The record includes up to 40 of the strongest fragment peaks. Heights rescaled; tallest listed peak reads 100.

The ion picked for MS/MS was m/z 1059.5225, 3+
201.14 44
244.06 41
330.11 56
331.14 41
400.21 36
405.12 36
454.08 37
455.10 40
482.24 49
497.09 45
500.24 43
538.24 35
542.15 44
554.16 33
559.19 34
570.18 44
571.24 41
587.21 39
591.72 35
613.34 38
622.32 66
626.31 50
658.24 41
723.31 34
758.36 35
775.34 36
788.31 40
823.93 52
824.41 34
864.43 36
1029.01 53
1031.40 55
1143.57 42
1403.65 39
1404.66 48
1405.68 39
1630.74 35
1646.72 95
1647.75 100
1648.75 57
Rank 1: TDISTIDIDNEEAIPIEDLDNLDHQLPK - uncertain, 60%
Peak annotations: 244.06 = y2 | 622.32 = y5 | 775.34 = y13++ | 1646.72 = y14 | 823.93 = y14++ | 330.11 = b3 | 1647.75 = y14 isotope

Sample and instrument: The analysed material came from Trichodesmium erythraeum IMS101. Conditions of this sample: strain: IMS101. For digestion, trypsin was used. Recorded on Orbitrap Fusion. Fragment m/z values are accurate only to about 0.5.